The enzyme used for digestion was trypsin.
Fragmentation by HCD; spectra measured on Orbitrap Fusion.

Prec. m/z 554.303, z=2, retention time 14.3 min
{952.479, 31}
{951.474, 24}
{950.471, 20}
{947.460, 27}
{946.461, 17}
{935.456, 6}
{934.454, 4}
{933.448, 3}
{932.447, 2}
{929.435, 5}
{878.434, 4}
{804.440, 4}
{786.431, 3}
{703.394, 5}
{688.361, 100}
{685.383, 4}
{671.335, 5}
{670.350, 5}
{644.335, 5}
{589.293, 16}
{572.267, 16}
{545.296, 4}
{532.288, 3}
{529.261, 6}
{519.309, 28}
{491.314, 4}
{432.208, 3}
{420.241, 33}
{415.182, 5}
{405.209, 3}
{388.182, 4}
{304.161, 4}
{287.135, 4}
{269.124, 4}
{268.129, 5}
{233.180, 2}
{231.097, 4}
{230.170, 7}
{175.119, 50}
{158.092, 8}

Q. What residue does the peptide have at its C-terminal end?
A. Arginine, written R.

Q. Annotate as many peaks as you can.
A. 175.119 is y1, 304.161 is y2, 405.209 is y3, 589.293 is y5, 688.361 is y6, 420.241 is b1, 519.309 is b2, 703.394 is b4, 804.440 is b5, 158.092 is y1-NH3, 287.135 is y2-NH3, 388.182 is y3-NH3, 572.267 is y5-NH3, 670.350 is y6-H2O, 671.335 is y6-NH3, 685.383 is b4-H2O, 786.431 is b5-H2O, 491.314 is a2, 545.296 is parent-H2O 2+, 231.097 is internal-TE, 415.182 is internal-PSTE

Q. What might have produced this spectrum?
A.
1. (+304.21)-DVPSTER (0.99)

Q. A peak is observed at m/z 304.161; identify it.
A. Assignment for m/z 304.161: y2, i.e. the last 2 residues (ER), charge 1+.

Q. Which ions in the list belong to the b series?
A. b1, b2, b4 and b5.